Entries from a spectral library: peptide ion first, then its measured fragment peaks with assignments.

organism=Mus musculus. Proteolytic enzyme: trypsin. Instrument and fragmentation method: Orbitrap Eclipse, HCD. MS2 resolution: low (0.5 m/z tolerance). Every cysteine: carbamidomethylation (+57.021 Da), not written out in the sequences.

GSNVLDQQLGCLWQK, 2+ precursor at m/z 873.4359
182.16 (rel. int. 11)
186.10 (rel. int. 18)
187.17 (rel. int. 13)
214.22 (rel. int. 11)
226.99 (rel. int. 17)
240.04 (rel. int. 12)
241.11 (rel. int. 11)
242.14 (rel. int. 11) [b3-NH3+]
257.11 (rel. int. 29) [y2-H2O+]
258.20 (rel. int. 19)
259.11 (rel. int. 52) [b3+]
275.19 (rel. int. 13) [y2+]
285.14 (rel. int. 14)
288.07 (rel. int. 14)
300.09 (rel. int. 11)
302.08 (rel. int. 12)
313.13 (rel. int. 24)
315.07 (rel. int. 13)
327.30 (rel. int. 11)
330.15 (rel. int. 45) [a4+]
331.08 (rel. int. 23)
358.13 (rel. int. 65) [b4+]
359.05 (rel. int. 15) [b4+ M+1]
370.14 (rel. int. 13)
372.10 (rel. int. 18)
398.20 (rel. int. 14)
401.28 (rel. int. 21)
413.10 (rel. int. 16)
425.31 (rel. int. 11)
426.14 (rel. int. 21)
428.17 (rel. int. 16)
439.30 (rel. int. 12)
443.23 (rel. int. 18) [a5+ or y3-H2O+]
444.19 (rel. int. 10)
447.16 (rel. int. 15)
454.32 (rel. int. 23) [b5-NH3+]
457.08 (rel. int. 11)
460.31 (rel. int. 10)
461.18 (rel. int. 33) [y3+]
469.28 (rel. int. 18)
471.13 (rel. int. 35) [b5+]
485.18 (rel. int. 12)
515.19 (rel. int. 12)
517.20 (rel. int. 16)
540.57 (rel. int. 11)
544.14 (rel. int. 11)
556.11 (rel. int. 14)
557.26 (rel. int. 12)
569.97 (rel. int. 12)
574.41 (rel. int. 25) [y4+]
582.66 (rel. int. 16)
587.24 (rel. int. 11)
592.88 (rel. int. 16)
599.48 (rel. int. 11)
603.10 (rel. int. 15)
627.94 (rel. int. 10)
630.54 (rel. int. 14)
660.17 (rel. int. 13)
661.39 (rel. int. 11)
665.33 (rel. int. 12)
667.76 (rel. int. 13)
669.44 (rel. int. 12)
684.09 (rel. int. 12)
686.39 (rel. int. 15)
696.36 (rel. int. 12) [b7-H2O+]
697.22 (rel. int. 12)
702.65 (rel. int. 13)
726.04 (rel. int. 12)
734.36 (rel. int. 18) [y5+]
740.56 (rel. int. 10)
742.83 (rel. int. 11)
744.07 (rel. int. 14)
782.52 (rel. int. 12)
791.34 (rel. int. 100) [y6+]
791.97 (rel. int. 22)
799.40 (rel. int. 13)
823.52 (rel. int. 12)
842.11 (rel. int. 13)
855.30 (rel. int. 17)
856.60 (rel. int. 13)
864.44 (rel. int. 16) [precursor-H2O++]
867.32 (rel. int. 18)
869.19 (rel. int. 12)
876.10 (rel. int. 13)
904.48 (rel. int. 91) [y7+]
909.23 (rel. int. 15)
915.00 (rel. int. 13)
927.40 (rel. int. 14)
972.64 (rel. int. 17)
979.19 (rel. int. 14)
988.91 (rel. int. 16)
994.39 (rel. int. 13)
1001.79 (rel. int. 13)
1014.57 (rel. int. 25)
1015.67 (rel. int. 29)
1022.55 (rel. int. 15)
1032.57 (rel. int. 29) [y8+]
1038.47 (rel. int. 20)
1041.46 (rel. int. 11)
1042.84 (rel. int. 14)
How sure: 0.99

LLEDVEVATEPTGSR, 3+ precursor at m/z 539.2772
185.16 (rel. int. 10)
187.11 (rel. int. 11)
199.19 (rel. int. 29) [a2+]
201.11 (rel. int. 8)
213.19 (rel. int. 9)
215.19 (rel. int. 7)
217.15 (rel. int. 6)
227.18 (rel. int. 11) [b2+]
229.18 (rel. int. 7)
231.07 (rel. int. 6)
243.20 (rel. int. 12)
245.10 (rel. int. 9) [y2-NH3+]
251.16 (rel. int. 14)
256.16 (rel. int. 6)
258.09 (rel. int. 7)
259.38 (rel. int. 37) [y5++]
261.11 (rel. int. 12)
262.08 (rel. int. 7)
278.16 (rel. int. 8)
279.08 (rel. int. 16)
280.19 (rel. int. 7)
319.20 (rel. int. 8) [y3+]
344.15 (rel. int. 10)
408.13 (rel. int. 6)
420.24 (rel. int. 9) [y4+]
426.25 (rel. int. 9) [b8-H2O++]
435.38 (rel. int. 8) [b8++]
440.22 (rel. int. 7)
455.08 (rel. int. 6)
457.07 (rel. int. 6)
459.96 (rel. int. 6)
468.64 (rel. int. 13)
471.23 (rel. int. 6) [b4+]
473.16 (rel. int. 6)
477.10 (rel. int. 17)
482.83 (rel. int. 6)
495.29 (rel. int. 7)
499.11 (rel. int. 9)
506.01 (rel. int. 8)
510.27 (rel. int. 7)
512.90 (rel. int. 8)
517.27 (rel. int. 100) [y5+]
518.35 (rel. int. 14) [y5+ M+1]
521.14 (rel. int. 14)
522.15 (rel. int. 7)
541.71 (rel. int. 11)
552.11 (rel. int. 6)
566.54 (rel. int. 19)
570.06 (rel. int. 13)
580.41 (rel. int. 7)
585.23 (rel. int. 7)
586.38 (rel. int. 6)
601.27 (rel. int. 6)
615.86 (rel. int. 15)
617.66 (rel. int. 8)
642.36 (rel. int. 7)
646.35 (rel. int. 18) [y6+]
649.46 (rel. int. 16) [b12++]
650.55 (rel. int. 7)
655.14 (rel. int. 8)
658.39 (rel. int. 9)
673.06 (rel. int. 6)
679.01 (rel. int. 7)
686.22 (rel. int. 7)
688.13 (rel. int. 6)
688.59 (rel. int. 6)
693.33 (rel. int. 10)
698.27 (rel. int. 8)
699.33 (rel. int. 16) [b6+]
700.20 (rel. int. 9) [b6+ M+1]
701.73 (rel. int. 7)
709.22 (rel. int. 6)
714.88 (rel. int. 9)
715.71 (rel. int. 12)
716.94 (rel. int. 6)
721.41 (rel. int. 7)
725.48 (rel. int. 6)
726.34 (rel. int. 7)
727.50 (rel. int. 7)
731.07 (rel. int. 13)
740.74 (rel. int. 6)
744.52 (rel. int. 9)
747.37 (rel. int. 20) [y7+]
748.34 (rel. int. 9) [y7+ M+1]
750.17 (rel. int. 7)
751.55 (rel. int. 6)
755.19 (rel. int. 8)
760.04 (rel. int. 9)
764.56 (rel. int. 6)
787.48 (rel. int. 8)
798.44 (rel. int. 16) [b7+]
800.44 (rel. int. 19)
818.39 (rel. int. 11) [y8+]
819.23 (rel. int. 7) [y8+ M+1]
822.42 (rel. int. 8)
869.54 (rel. int. 7) [b8+]
917.43 (rel. int. 7) [y9+]
964.47 (rel. int. 11)
1028.54 (rel. int. 7)
1039.15 (rel. int. 6)
How sure: 0.99

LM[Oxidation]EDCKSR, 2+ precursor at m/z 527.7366
186.15 (rel. int. 21)
187.06 (rel. int. 10)
199.19 (rel. int. 6)
214.15 (rel. int. 11)
215.14 (rel. int. 7)
221.22 (rel. int. 5)
227.13 (rel. int. 4)
233.24 (rel. int. 38) [a2+]
234.18 (rel. int. 14)
235.11 (rel. int. 5)
237.08 (rel. int. 13)
238.07 (rel. int. 4)
244.08 (rel. int. 4)
247.14 (rel. int. 5)
249.17 (rel. int. 57)
250.09 (rel. int. 9)
260.04 (rel. int. 7)
261.14 (rel. int. 11) [b2+]
262.06 (rel. int. 8)
271.13 (rel. int. 6)
276.11 (rel. int. 4)
277.07 (rel. int. 22)
278.12 (rel. int. 5)
296.16 (rel. int. 4)
301.16 (rel. int. 4)
302.21 (rel. int. 4)
315.29 (rel. int. 4)
360.20 (rel. int. 5)
361.39 (rel. int. 5)
387.06 (rel. int. 4)
388.23 (rel. int. 7)
389.01 (rel. int. 12)
390.08 (rel. int. 9)
391.59 (rel. int. 7)
397.55 (rel. int. 4)
406.07 (rel. int. 4)
413.53 (rel. int. 6)
429.13 (rel. int. 4)
437.30 (rel. int. 5)
440.07 (rel. int. 4)
442.52 (rel. int. 4)
457.09 (rel. int. 5)
457.69 (rel. int. 4)
458.37 (rel. int. 5)
460.50 (rel. int. 4)
462.79 (rel. int. 9)
470.98 (rel. int. 4)
478.28 (rel. int. 15)
479.31 (rel. int. 23)
480.33 (rel. int. 11)
490.15 (rel. int. 4)
491.34 (rel. int. 4)
506.35 (rel. int. 5)
507.39 (rel. int. 7)
511.23 (rel. int. 5)
515.80 (rel. int. 4)
519.06 (rel. int. 19) [precursor-H2O++]
536.24 (rel. int. 8)
556.97 (rel. int. 8)
559.18 (rel. int. 4)
561.42 (rel. int. 4)
567.92 (rel. int. 6)
577.38 (rel. int. 9)
578.40 (rel. int. 12)
612.45 (rel. int. 4)
629.23 (rel. int. 5)
630.45 (rel. int. 7)
631.97 (rel. int. 5)
632.93 (rel. int. 4)
647.80 (rel. int. 13)
663.52 (rel. int. 4)
664.25 (rel. int. 4)
665.29 (rel. int. 24) [b5+ or y5+]
666.25 (rel. int. 25)
676.42 (rel. int. 6)
677.53 (rel. int. 12)
695.54 (rel. int. 4)
699.28 (rel. int. 5)
707.09 (rel. int. 4)
759.46 (rel. int. 4)
764.95 (rel. int. 6)
775.42 (rel. int. 6) [b6-H2O+]
776.38 (rel. int. 24) [b6-NH3+ or y6-H2O+]
777.38 (rel. int. 26) [y6-NH3+]
778.52 (rel. int. 100)
782.52 (rel. int. 11)
784.32 (rel. int. 4)
788.15 (rel. int. 5)
792.26 (rel. int. 4)
793.40 (rel. int. 23) [b6+]
794.54 (rel. int. 37) [y6+]
799.42 (rel. int. 5)
800.37 (rel. int. 11)
841.55 (rel. int. 4)
891.55 (rel. int. 16)
940.43 (rel. int. 8)
941.49 (rel. int. 34) [y7+]
942.41 (rel. int. 6) [y7+ M+1]
956.41 (rel. int. 4)
957.44 (rel. int. 4)
How sure: 0.98